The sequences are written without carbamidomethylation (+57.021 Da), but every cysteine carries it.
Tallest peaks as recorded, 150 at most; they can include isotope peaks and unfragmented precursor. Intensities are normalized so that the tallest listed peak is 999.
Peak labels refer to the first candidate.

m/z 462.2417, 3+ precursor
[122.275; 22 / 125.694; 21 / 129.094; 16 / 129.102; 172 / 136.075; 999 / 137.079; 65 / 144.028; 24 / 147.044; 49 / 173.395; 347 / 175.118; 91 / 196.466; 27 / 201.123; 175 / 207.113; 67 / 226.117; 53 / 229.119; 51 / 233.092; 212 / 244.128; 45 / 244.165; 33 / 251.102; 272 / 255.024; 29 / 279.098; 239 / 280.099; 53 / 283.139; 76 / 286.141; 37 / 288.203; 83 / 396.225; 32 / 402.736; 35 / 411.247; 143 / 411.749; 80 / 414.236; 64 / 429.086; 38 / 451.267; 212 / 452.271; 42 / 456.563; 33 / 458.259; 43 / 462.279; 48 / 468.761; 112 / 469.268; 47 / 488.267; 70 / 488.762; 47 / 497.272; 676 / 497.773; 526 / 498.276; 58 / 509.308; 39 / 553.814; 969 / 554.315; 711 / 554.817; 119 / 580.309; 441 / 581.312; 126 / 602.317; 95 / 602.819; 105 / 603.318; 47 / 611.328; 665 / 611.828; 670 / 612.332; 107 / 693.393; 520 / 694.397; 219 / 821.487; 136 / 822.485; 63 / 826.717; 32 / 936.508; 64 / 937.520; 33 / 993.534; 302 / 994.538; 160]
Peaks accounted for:
* 175.118 = y1
* 288.203 = y2
* 451.267 = y3
* 580.309 = y4
* 693.393 = y5
* 821.487 = y6
* 411.247 = y6 2+
* 936.508 = y7
* 468.761 = y7 2+
* 993.534 = y8
* 497.272 = y8 2+
* 553.814 = y9 2+
* 611.328 = y10 2+
* 279.098 = b2
* 402.736 = y6-NH3 2+
* 488.267 = y8-H2O 2+
* 488.762 = y8-NH3 2+
* 602.317 = y10-H2O 2+
* 602.819 = y10-NH3 2+
* 251.102 = a2
* 456.563 = parent-NH3 3+
* 201.123 = DI-CO internal
* 229.119 = DI internal
* 244.128 = DK internal
* 286.141 = DIG internal
* 414.236 = IGDK internal
* 136.075 = Imm-Y
* 137.079 = Imm-Y iso1
* 280.099 = b2 iso1
* 411.749 = y6 2+ iso1
* 452.271 = y3 iso1
* 497.773 = y8 2+ iso1
* 498.276 = y8 2+ iso2
* 554.315 = y9 2+ iso1
* 554.817 = y9 2+ iso2
* 581.312 = y4 iso1
* 603.318 = y10-NH3 2+ iso1
* 611.828 = y10 2+ iso1
* 612.332 = y10 2+ iso2
* 694.397 = y5 iso1
* 822.485 = y6 iso1
* 937.520 = y7 iso1
* 994.538 = y8 iso1
Peptide matches:
  YDIGDKLEYLR (99%)
Formula: C63H97N15O20; Cleavages seen: 10 of 10; Source protein: UTP--glucose-1-phosphate uridylyltransferase (gtaB, A0A0D8FWZ8); Position in protein: 253-263; Taxon: Ferrimicrobium acidiphilum; Neutral mass: 1383.703 Da; Residues whose order the peaks leave open: none

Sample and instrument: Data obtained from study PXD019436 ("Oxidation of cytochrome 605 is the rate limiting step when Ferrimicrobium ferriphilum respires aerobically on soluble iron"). Sample origin: Ferrimicrobium acidiphilum DSM 19497. Sample details: run type: fraction series; strain: DSM 19497; material: cells; fraction: basic reverse phase fraction 09. Protein cleavage by trypsin. MS/MS on Orbitrap Fusion, fragmentation by HCD.